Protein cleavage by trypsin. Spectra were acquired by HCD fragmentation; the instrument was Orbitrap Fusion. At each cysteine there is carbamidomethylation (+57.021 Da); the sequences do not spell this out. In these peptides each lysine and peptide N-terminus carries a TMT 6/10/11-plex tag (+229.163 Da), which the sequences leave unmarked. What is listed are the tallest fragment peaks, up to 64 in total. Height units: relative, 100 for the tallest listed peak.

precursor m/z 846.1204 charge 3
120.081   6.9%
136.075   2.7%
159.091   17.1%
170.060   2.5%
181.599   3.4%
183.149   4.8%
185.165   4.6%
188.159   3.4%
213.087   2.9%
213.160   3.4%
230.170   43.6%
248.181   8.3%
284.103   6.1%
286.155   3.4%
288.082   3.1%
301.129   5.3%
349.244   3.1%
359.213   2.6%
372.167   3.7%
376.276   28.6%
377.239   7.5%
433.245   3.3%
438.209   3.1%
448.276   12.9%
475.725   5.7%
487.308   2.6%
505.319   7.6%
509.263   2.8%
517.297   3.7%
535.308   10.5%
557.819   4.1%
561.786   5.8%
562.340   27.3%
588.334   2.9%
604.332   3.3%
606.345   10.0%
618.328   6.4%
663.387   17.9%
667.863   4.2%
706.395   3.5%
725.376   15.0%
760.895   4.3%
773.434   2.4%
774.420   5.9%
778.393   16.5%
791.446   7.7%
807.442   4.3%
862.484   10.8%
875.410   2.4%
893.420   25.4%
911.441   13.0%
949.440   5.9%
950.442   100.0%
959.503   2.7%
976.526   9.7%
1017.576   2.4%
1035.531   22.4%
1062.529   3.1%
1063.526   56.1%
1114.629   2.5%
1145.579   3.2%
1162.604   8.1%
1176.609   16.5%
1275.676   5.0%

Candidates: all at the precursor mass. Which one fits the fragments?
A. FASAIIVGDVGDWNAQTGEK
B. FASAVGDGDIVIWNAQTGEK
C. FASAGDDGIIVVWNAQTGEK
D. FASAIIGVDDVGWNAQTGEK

FASAGDDGIIVVWNAQTGEK, listed as C.

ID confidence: 0.99
Fragment assignments:
950.442,b8
1063.526,b9
230.170,intact tag
376.276,y1
562.340,y3
893.420,b7
1035.531,a9
663.387,y4
159.091,imm W
778.393,b6
1176.609,b10
448.276,b2
862.484,y6
535.308,b3
606.345,b4
976.526,y7
1162.604,y8
791.446,y5
505.319,y2
377.239,b1
120.081,imm F
774.420,y5-NH3
301.129,internal-WN
1275.676,b11
185.165,internal-IV-CO
372.167,internal-WNA
517.297,b3-H2O
286.155,internal-VW
213.160,internal-IV
1145.579,y8-NH3
288.082,internal-GDD
349.244,a1
588.334,b4-H2O
959.503,y7-NH3
487.308,y2-H2O
773.434,y5-H2O
875.410,b7-H2O